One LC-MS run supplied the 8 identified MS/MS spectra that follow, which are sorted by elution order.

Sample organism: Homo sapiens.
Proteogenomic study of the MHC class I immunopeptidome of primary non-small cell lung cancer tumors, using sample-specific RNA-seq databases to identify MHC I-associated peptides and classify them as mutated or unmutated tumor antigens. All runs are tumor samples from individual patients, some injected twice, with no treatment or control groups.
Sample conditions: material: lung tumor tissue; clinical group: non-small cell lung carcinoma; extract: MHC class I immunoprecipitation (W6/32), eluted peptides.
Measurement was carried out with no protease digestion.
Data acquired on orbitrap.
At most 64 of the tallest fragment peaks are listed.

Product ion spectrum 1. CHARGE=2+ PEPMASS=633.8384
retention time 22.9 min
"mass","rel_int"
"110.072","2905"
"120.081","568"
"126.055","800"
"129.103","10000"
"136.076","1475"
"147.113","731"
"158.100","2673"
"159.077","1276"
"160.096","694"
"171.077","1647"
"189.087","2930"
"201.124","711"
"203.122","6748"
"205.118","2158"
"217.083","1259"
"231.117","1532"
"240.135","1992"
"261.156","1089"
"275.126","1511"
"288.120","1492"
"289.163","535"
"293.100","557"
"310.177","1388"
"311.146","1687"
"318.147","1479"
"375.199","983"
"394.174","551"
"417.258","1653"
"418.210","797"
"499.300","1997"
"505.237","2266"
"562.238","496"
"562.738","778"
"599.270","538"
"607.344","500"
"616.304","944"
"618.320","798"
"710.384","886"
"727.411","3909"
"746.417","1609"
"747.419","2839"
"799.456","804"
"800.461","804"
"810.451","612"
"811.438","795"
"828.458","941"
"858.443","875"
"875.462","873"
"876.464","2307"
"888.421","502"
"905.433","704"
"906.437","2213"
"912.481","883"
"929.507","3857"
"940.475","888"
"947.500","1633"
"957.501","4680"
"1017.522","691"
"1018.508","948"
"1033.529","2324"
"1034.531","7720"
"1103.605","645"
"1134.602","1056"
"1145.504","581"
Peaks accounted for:
- y2+, 310.18
- b4+, 499.30
- b6+, 727.41
- b7+, 828.46
- b8+, 957.50
- b6-NH3+, 710.38
- b7-H2O+, 810.45
- b7-NH3+, 811.44
- b8-NH3+, 940.48
- a7+, 800.46
- a8+, 929.51
- imm Y, 136.08
Call: RVKDLDTEKY
Conf.: 0.90
Mods: none
Formula: C55H91N15O19
Monoisotopic mass: 1265.6616 Da
Error: +0.5 ppm
Protein match: Plexin-D1 (PLXND1, Q9Y4D7)
Probable co-eluting peptide: MVSAEISENRK/2 at m/z 632.32, with y1+ 147.11, b2+ 231.12, b3+ 318.15, y3+ 417.26, y6+ 746.42, y7+ 875.46, y9+ 1033.53

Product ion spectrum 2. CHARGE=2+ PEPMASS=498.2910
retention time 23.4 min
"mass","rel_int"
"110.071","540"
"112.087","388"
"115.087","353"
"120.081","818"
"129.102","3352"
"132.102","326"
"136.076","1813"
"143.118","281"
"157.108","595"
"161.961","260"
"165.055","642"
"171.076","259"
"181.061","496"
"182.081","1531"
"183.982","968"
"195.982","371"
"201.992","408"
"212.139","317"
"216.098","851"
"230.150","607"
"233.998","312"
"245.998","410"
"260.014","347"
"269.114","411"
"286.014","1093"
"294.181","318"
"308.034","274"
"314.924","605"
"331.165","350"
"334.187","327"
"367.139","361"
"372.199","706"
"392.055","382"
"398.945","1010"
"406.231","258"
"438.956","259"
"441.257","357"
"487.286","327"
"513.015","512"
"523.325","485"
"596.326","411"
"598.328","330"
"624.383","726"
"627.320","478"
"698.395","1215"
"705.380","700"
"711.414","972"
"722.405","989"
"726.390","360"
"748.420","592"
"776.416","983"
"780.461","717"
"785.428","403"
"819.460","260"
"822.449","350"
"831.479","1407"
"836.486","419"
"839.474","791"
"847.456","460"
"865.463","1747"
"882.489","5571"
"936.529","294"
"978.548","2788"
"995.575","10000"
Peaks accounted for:
- y1+, 132.10
- y6+, 624.38
- y7+, 711.41
- y8+, 839.47
- b3+, 372.20
- b6+, 722.41
- y8-NH3+, 822.45
- b6-NH3+, 705.38
- b7-NH3+, 776.42
- b8-NH3+, 847.46
- precursor+, 995.58
- imm R-NH3, 112.09
Call: RQSPPRAAL
Conf.: 0.90
Mods: none
Formula: C42H74N16O12
Monoisotopic mass: 994.5672 Da
Error: +0.2 ppm
Protein match: Dyslexia-associated protein KIAA0319-like protein (KIAA0319L, Q8IZA0)

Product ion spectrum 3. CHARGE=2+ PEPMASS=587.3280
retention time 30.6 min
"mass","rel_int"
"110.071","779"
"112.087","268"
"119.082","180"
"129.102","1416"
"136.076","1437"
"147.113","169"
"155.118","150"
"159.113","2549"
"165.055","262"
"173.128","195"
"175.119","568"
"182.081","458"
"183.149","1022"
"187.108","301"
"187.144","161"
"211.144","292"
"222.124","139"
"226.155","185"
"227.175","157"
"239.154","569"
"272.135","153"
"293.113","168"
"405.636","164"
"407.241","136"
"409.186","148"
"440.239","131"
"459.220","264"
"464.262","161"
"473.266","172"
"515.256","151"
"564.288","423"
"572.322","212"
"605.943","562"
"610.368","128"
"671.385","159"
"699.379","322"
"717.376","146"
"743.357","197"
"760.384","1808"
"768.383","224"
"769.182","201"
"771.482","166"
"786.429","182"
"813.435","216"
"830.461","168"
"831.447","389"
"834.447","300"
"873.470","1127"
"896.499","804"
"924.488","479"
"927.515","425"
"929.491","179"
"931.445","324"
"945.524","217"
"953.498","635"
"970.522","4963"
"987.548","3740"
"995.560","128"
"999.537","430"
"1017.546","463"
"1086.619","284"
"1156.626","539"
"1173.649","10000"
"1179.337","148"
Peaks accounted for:
- y1+, 175.12
- y4+, 564.29
- y8+, 987.55
- y9+, 1086.62
- b2+, 187.11
- b6+, 610.37
- b9+, 999.54
- y2-NH3+, 272.14
- y6-NH3+, 760.38
- y7-NH3+, 873.47
- y8-NH3+, 970.52
- a2+, 159.11
- precursor+, 1173.65
- imm R-NH3, 112.09
Call: SVPIGRFQNR
Conf.: 0.90
Mods: none
Formula: C51H84N18O14
Monoisotopic mass: 1172.6414 Da
Error: +0.0 ppm
Protein match: Junctional adhesion molecule-like (JAML, Q86YT9)

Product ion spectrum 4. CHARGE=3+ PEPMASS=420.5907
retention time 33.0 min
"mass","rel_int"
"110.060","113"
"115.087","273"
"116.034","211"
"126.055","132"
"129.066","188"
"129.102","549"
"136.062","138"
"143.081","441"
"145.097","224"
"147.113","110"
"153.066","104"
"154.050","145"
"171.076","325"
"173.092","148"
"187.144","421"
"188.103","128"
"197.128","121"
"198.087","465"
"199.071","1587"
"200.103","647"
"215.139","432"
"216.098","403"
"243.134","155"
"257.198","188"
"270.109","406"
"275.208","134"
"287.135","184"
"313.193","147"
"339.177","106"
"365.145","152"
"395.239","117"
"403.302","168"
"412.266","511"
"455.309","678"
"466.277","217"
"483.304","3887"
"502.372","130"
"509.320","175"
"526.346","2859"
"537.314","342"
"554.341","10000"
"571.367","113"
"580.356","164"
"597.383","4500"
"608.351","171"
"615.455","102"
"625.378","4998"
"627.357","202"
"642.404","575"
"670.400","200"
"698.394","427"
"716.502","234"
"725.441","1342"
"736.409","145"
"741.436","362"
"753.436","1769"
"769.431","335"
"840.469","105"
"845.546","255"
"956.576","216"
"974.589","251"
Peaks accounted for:
- y1+, 147.11
- y2+, 275.21
- y3+, 403.30
- y4+, 502.37
- y5+, 615.46
- y6+, 716.50
- y7+, 845.55
- y8+, 974.59
- b2+, 173.09
- y1-H2O+, 129.10
- y2-H2O+, 257.20
- y8-H2O+, 956.58
- a2+, 145.10
Call: ATLEETLVKKK
Conf.: 0.90
Mods: none
Formula: C56H102N14O18
Monoisotopic mass: 1258.7497 Da
Error: +0.5 ppm
Protein match: PIN2/TERF1-interacting telomerase inhibitor 1 (PINX1, Q96BK5)

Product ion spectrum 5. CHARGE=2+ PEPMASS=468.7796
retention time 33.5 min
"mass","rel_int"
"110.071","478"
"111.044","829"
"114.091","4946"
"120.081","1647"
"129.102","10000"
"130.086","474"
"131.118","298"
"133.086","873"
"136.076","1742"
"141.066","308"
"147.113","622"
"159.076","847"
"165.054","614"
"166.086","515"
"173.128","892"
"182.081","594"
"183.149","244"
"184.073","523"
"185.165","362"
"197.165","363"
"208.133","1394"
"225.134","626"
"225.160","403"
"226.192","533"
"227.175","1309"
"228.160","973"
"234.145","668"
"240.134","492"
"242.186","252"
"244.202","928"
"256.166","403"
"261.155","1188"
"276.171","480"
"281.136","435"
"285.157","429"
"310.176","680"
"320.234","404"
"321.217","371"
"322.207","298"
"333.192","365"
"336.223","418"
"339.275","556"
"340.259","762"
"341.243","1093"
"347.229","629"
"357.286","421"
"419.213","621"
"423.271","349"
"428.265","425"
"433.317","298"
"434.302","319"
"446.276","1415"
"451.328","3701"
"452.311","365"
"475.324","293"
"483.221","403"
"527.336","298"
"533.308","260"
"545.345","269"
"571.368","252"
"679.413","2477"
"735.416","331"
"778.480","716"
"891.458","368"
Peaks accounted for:
- y1+, 147.11
- y2+, 234.15
- y3+, 347.23
- y4+, 475.32
- y6+, 679.41
- y7+, 778.48
- b2+, 159.08
- y1-H2O+, 129.10
- y1-NH3+, 130.09
- b2-H2O+, 141.07
- b3-H2O+, 240.13
- imm F, 120.08
Call: GTVGFKISK
Conf.: 0.99
Mods: none
Formula: C43H73N11O12
Monoisotopic mass: 935.5440 Da
Error: +0.7 ppm
Protein match: Ras-related protein Rab-34 (RAB34, Q9BZG1)

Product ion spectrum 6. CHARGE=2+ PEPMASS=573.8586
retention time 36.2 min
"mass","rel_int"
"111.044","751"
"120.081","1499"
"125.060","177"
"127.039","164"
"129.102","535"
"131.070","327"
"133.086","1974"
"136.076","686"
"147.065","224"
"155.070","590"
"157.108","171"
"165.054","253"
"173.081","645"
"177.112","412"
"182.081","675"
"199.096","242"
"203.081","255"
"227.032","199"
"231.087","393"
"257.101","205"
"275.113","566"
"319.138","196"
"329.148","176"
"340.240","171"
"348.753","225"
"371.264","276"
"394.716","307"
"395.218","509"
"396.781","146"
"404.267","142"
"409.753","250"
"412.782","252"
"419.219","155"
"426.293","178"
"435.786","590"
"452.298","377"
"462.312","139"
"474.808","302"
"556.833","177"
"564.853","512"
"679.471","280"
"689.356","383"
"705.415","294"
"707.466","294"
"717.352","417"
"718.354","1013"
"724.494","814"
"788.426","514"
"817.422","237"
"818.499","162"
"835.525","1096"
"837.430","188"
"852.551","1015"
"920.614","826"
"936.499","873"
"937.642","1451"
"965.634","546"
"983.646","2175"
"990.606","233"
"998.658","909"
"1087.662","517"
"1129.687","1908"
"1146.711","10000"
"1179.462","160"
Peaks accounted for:
- y1+, 182.08
- y8+, 990.61
- b3+, 426.29
- b6+, 724.49
- b7+, 852.55
- b8+, 965.63
- b6-NH3+, 707.47
- b7-NH3+, 835.53
- b8-NH3++, 474.81
- a8+, 937.64
- precursor-H2O++, 564.85
- precursor+, 1146.71
- imm Y, 136.08
Call: RIRKGLQLY
Conf.: 0.99
Mods: none
Formula: C52H91N17O12
Monoisotopic mass: 1145.7033 Da
Error: -0.6 ppm
Protein match: Pre-mRNA-processing-splicing factor 8 (PRPF8, Q6P2Q9)

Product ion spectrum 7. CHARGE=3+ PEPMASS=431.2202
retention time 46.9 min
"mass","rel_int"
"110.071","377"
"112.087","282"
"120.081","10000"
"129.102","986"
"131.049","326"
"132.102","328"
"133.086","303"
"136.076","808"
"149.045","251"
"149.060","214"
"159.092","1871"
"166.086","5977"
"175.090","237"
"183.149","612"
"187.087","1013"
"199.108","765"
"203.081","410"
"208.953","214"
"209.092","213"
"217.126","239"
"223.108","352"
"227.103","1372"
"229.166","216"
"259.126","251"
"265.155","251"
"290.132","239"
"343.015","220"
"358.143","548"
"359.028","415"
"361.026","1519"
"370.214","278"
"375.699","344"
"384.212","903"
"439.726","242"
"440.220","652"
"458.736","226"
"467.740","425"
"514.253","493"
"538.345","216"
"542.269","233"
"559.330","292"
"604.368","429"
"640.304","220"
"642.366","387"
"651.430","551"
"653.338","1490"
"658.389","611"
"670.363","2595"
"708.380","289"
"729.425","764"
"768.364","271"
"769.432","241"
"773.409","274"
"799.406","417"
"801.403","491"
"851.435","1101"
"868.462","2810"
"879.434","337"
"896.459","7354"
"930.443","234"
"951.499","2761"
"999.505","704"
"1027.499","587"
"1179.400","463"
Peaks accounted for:
- y1+, 166.09
- y2+, 265.16
- b5+, 670.36
- b6++, 384.21
- b7+, 896.46
- b8+, 1027.50
- b8++, 514.25
- b2-H2O++, 120.08
- b5-NH3+, 653.34
- b6-NH3++, 375.70
- b7-NH3+, 879.43
- b7-H2O++, 439.73
- b7-NH3++, 440.22
- a2+, 229.17
- a5+, 642.37
- a7+, 868.46
- a8+, 999.51
- PE-CO internal, 199.11
- PE-H2O internal, 209.09
- PE internal, 227.10
- PEM internal, 358.14
- QREQ internal, 542.27
- imm R-NH3, 112.09
Call: KQREQPEMVF
Conf.: 0.99
Mods: none
Formula: C56H90N16O17S
Monoisotopic mass: 1290.6391 Da
Error: -0.2 ppm
Protein match: Protein transport protein Sec24D (SEC24D, O94855)

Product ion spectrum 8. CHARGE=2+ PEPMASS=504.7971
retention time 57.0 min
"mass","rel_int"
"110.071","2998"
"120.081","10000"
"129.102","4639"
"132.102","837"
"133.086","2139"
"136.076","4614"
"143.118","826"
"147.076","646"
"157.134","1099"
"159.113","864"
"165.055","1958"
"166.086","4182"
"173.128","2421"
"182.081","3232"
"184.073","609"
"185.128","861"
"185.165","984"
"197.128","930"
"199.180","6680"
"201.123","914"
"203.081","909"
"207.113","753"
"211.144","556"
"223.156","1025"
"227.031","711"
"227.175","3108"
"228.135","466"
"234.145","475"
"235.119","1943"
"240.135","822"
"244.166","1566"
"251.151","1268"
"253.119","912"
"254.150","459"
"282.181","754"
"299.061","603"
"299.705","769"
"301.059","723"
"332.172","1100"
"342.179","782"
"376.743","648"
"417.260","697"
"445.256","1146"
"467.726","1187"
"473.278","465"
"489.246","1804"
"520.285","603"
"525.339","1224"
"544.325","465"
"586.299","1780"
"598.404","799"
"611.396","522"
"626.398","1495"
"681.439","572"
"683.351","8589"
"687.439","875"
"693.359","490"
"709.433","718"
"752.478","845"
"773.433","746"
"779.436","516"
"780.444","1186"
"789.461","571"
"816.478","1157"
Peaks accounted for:
- y1+, 182.08
- y4+, 489.25
- y5+, 586.30
- y6+, 683.35
- y6++, 342.18
- b2+, 227.18
- b7-H2O+, 752.48
- b7-H2O++, 376.74
- a2+, 199.18
- PPH internal, 332.17
- PPHL internal, 445.26
- imm H, 110.07
- imm Y, 136.08
Call: LIVPPHLGY
Conf.: 0.98
Mods: none
Formula: C50H77N11O11
Monoisotopic mass: 1007.5804 Da
Error: -0.7 ppm
Protein match: Peptidyl-prolyl cis-trans isomerase FKBP10 (FKBP10, Q96AY3)